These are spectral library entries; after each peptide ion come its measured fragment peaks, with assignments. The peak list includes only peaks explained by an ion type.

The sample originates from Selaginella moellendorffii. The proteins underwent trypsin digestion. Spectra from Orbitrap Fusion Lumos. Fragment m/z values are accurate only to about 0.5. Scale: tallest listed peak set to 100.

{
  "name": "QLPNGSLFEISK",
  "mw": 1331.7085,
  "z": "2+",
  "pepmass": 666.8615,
  "mz": [242.3,476.3,493.4,537.8,546.6,623.5,658.2,736.7,737.6,823.7,880.8,881.7,1082.7,1083.8,1091.8,1092.8],
  "relInt": [3,3,2,9,55,5,100,4,1,2,4,1,3,1,45,18],
  "annotation": ["b2","y4","b5-NH3","y10-H2O++","y10++","y5","precursor-H2O++","y6","y6 iso1","y7","y8","y8 iso1","b10-NH3","b10-NH3 iso1","y10","y10 iso1"]
}
Confidence in the match: confident, 99%

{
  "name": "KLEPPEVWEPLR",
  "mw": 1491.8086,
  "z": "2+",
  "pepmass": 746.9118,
  "mz": [371.3,513.5,514.4,562.1,694.5,695.5,700.6,701.5,738.4,793.6,794.7,799.7,800.7,928.7,929.8,1025.8,1026.8,1108.8,1109.8,1122.8,1123.8,1233.9,1251.9,1252.8,1365.0,1366.0],
  "relInt": [9,4,4,57,3,2,10,3,9,3,1,7,3,2,1,10,4,10,4,100,42,3,20,7,11,5],
  "annotation": ["b3","y8++","y4","y9++","b6","b6 iso1","y5","y5 iso1","precursor-H2O++","b7","b7 iso1","y6","y6 iso1","y7","y7 iso1","y8","y8 iso1","b9","b9 iso1","y9","y9 iso1","y10-H2O","y10","y10 iso1","y11","y11 iso1"]
}
Confidence in the match: confident, 99%